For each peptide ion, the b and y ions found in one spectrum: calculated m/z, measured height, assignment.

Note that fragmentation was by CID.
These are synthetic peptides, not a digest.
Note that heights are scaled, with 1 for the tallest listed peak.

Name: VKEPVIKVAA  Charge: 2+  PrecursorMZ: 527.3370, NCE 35
m=228.171 i=0.24 <b2> / m=260.160 i=0.01 <y3> / m=357.213 i=0.52 <b3> / m=388.255 i=0.10 <y4> / m=397.760 i=0.02 <b7^2>
m=413.755 i=0.03 <y8^2> / m=447.295 i=0.11 <b8^2> / m=454.266 i=0.02 <b4> / m=477.803 i=0.09 <y9^2> / m=482.813 i=0.47 <b9^2>
m=501.340 i=0.11 <y5> / m=553.334 i=0.03 <b5> / m=600.408 i=0.02 <y6> / m=666.419 i=0.13 <b6> / m=697.461 i=1.00 <y7>
m=794.513 i=0.06 <b7> / m=826.503 i=0.52 <y8> / m=893.582 i=0.05 <b8>

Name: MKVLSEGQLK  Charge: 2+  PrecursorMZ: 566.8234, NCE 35
m=260.197 i=0.22 <y2> / m=359.211 i=0.24 <b3> / m=373.199 i=0.01 <b7^2> / m=445.277 i=0.10 <y4> / m=472.295 i=0.16 <b4>
m=493.771 i=0.01 <b9^2> / m=501.303 i=0.16 <y9^2> / m=559.327 i=0.04 <b5> / m=574.320 i=0.05 <y5> / m=661.352 i=0.41 <y6>
m=688.370 i=0.05 <b6> / m=774.436 i=0.64 <y7> / m=873.450 i=1.00 <b8> / m=986.534 i=0.09 <b9> / m=1001.599 i=0.04 <y9>

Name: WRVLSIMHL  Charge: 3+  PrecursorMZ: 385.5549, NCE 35
m=132.102 i=0.12 <y1> / m=200.604 i=0.04 <y3^2> / m=221.632 i=0.03 <b3^2> / m=257.146 i=0.33 <y4^2> / m=269.161 i=0.29 <y2>
m=278.174 i=0.43 <b4^2> / m=300.662 i=0.40 <y5^2> / m=321.690 i=0.29 <b5^2> / m=343.188 i=0.11 <b2> / m=357.204 i=0.29 <y6^2>
m=378.232 i=0.07 <b6^2> / m=400.201 i=0.80 <y3> / m=406.739 i=0.03 <y7^2> / m=442.256 i=0.30 <b3> / m=484.789 i=0.77 <y8^2>
m=512.281 i=0.47 <b8^2> / m=513.285 i=0.74 <y4> / m=555.340 i=0.34 <b4> / m=600.317 i=1.00 <y5> / m=642.372 i=0.26 <b5>
m=713.401 i=0.02 <y6> / m=755.456 i=0.01 <b6>

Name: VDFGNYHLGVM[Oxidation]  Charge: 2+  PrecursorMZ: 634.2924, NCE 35
m=215.103 i=0.04 <b2> / m=265.122 i=0.03 <y2> / m=322.143 i=0.03 <y3> / m=362.171 i=0.03 <b3> / m=419.193 i=0.02 <b4>
m=425.200 i=0.01 <y7^2> / m=435.227 i=0.10 <y4> / m=453.711 i=0.01 <y8^2> / m=473.725 i=0.01 <b8^2> / m=527.245 i=1.00 <y9^2>
m=533.235 i=0.08 <b5> / m=551.769 i=0.04 <b10^2> / m=572.286 i=0.19 <y5> / m=584.758 i=0.08 <y10^2> / m=696.299 i=0.05 <b6>
m=735.349 i=0.16 <y6> / m=833.358 i=0.08 <b7> / m=849.392 i=0.13 <y7> / m=906.414 i=0.28 <y8> / m=946.442 i=0.06 <b8>
m=1003.463 i=0.05 <b9> / m=1053.482 i=0.20 <y9> / m=1102.532 i=0.21 <b10> / m=1168.509 i=0.03 <y10>

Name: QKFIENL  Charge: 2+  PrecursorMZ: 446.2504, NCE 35
m=132.102 i=0.20 <y1> / m=246.145 i=1.00 <y2> / m=257.161 i=0.02 <b2> / m=259.160 i=0.04 <b4^2> / m=323.682 i=0.07 <b5^2>
m=375.187 i=0.73 <y3> / m=380.703 i=0.69 <b6^2> / m=382.221 i=0.11 <y6^2> / m=404.229 i=0.11 <b3> / m=488.271 i=0.13 <y4>
m=517.313 i=0.33 <b4> / m=635.340 i=0.67 <y5> / m=646.356 i=0.91 <b5> / m=760.399 i=0.27 <b6> / m=763.435 i=0.07 <y6>

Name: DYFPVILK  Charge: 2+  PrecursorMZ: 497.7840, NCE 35
m=260.197 i=0.02 <y2> / m=279.098 i=0.35 <b2> / m=358.739 i=0.02 <y6^2> / m=373.281 i=0.01 <y3> / m=426.166 i=0.20 <b3>
m=440.271 i=0.02 <y7^2> / m=569.402 i=0.51 <y5> / m=716.471 i=1.00 <y6> / m=735.371 i=0.04 <b6> / m=848.455 i=0.03 <b7>

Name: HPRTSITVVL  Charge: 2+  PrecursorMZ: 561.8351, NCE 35
m=231.170 i=0.06 <y2> / m=235.119 i=0.02 <b2> / m=391.220 i=0.02 <b3> / m=397.219 i=0.04 <b7^2> / m=431.286 i=0.05 <y4>
m=446.754 i=0.58 <b8^2> / m=493.306 i=0.01 <y9^2> / m=496.288 i=1.00 <b9^2> / m=544.370 i=0.06 <y5> / m=692.384 i=0.03 <b6>
m=793.432 i=0.03 <b7> / m=888.551 i=0.02 <y8> / m=892.500 i=0.15 <b8> / m=985.604 i=0.06 <y9> / m=991.568 i=0.02 <b9>

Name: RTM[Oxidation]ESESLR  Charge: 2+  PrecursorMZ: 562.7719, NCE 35
m=375.235 i=1.00 <y3> / m=534.234 i=0.33 <b4> / m=591.310 i=0.67 <y5> / m=750.309 i=0.67 <b6> / m=950.425 i=0.67 <b8>

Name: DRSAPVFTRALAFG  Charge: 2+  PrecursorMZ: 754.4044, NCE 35
m=272.135 i=0.01 <b2> / m=430.204 i=0.01 <b4> / m=515.775 i=0.03 <b9^2> / m=607.836 i=0.02 <b11^2> / m=626.326 i=0.03 <b6>
m=634.367 i=0.02 <y6> / m=643.354 i=0.04 <b12^2> / m=696.891 i=1.00 <y13^2> / m=716.888 i=0.05 <b13^2> / m=735.415 i=0.02 <y7>
m=773.394 i=0.02 <b7> / m=882.483 i=0.03 <y8> / m=1078.604 i=0.10 <y10> / m=1149.641 i=0.04 <y11> / m=1236.674 i=0.07 <y12>

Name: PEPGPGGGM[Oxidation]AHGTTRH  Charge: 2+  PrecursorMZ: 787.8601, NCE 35
m=571.295 i=0.02 <y5> / m=597.775 i=0.07 <y12^2> / m=674.812 i=1.00 <y14^2> / m=708.354 i=0.02 <y6> / m=710.325 i=0.03 <b15^2>
m=739.334 i=0.02 <y15^2> / m=779.391 i=0.03 <y7> / m=1194.543 i=0.01 <y12>

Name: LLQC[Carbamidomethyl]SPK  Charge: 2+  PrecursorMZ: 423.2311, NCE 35
m=227.175 i=0.29 <b2> / m=244.166 i=0.03 <y2> / m=310.147 i=0.09 <y5^2> / m=331.198 i=0.03 <y3> / m=355.234 i=0.05 <b3>
m=366.689 i=0.05 <y6^2> / m=491.228 i=0.18 <y4> / m=515.265 i=0.02 <b4> / m=602.297 i=0.06 <b5> / m=619.287 i=1.00 <y5>
m=732.371 i=0.08 <y6>

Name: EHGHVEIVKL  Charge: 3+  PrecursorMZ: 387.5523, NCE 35
m=345.154 i=0.50 <b6^2> / m=350.734 i=0.25 <y6^2> / m=447.774 i=0.75 <y8^2> / m=472.349 i=0.25 <y4> / m=515.277 i=1.00 <b9^2>

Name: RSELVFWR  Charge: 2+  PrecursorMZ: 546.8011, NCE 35
m=175.119 i=0.41 <y1> / m=243.637 i=0.03 <b4^2> / m=244.140 i=0.10 <b2> / m=304.171 i=0.03 <y4^2> / m=361.198 i=0.18 <y2>
m=366.706 i=0.02 <b6^2> / m=373.183 i=0.38 <b3> / m=425.235 i=0.06 <y6^2> / m=459.745 i=0.10 <b7^2> / m=468.751 i=0.13 <y7^2>
m=486.267 i=0.21 <b4> / m=508.267 i=0.22 <y3> / m=585.336 i=0.59 <b5> / m=607.335 i=0.27 <y4> / m=720.419 i=0.66 <y5>
m=732.404 i=1.00 <b6> / m=849.462 i=0.29 <y6> / m=918.483 i=0.65 <b7> / m=936.494 i=0.68 <y7>